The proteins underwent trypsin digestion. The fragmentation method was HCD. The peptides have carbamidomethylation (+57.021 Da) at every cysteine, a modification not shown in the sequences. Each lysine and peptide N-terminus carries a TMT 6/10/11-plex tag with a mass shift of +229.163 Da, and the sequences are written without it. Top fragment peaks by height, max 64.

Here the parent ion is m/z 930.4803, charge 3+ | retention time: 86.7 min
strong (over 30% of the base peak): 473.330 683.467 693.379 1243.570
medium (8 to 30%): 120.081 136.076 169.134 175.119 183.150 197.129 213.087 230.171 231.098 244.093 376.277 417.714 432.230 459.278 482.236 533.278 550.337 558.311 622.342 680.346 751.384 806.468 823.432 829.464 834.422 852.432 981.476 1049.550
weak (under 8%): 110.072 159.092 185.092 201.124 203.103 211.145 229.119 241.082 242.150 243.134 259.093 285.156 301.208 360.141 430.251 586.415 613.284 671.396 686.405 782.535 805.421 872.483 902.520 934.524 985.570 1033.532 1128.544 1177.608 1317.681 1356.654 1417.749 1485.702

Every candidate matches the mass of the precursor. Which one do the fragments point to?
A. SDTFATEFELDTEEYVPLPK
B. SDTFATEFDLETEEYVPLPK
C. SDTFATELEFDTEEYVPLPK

B, i.e. SDTFATEFDLETEEYVPLPK. Series b and y, matched ions: 13 for A, 15 for B and 12 for C.

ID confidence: confident, 99%
Peaks accounted for: 376.277 y1 | 473.330 y2 | 586.415 y3 | 683.467 y4 | 782.535 y5 | 432.230 b2 | 533.278 b3 | 680.346 b4 | 751.384 b5 | 852.432 b6 | 981.476 b7 | 1128.544 b8 | 1243.570 b9 | 1356.654 b10 | 1485.702 b11 | 834.422 b6-H2O | 169.134 internal VP-CO | 183.150 internal PL-CO | 197.129 internal VP | 201.124 internal DL-CO | 203.103 internal TE-CO | 211.145 internal PL | 213.087 internal TE-H2O | 229.119 internal DL | 231.098 internal TE | 241.082 internal EE-H2O | 243.134 internal LE | 259.093 internal EE | 360.141 internal ETE | 120.081 immonium F | 136.076 immonium Y | 230.171 intact tag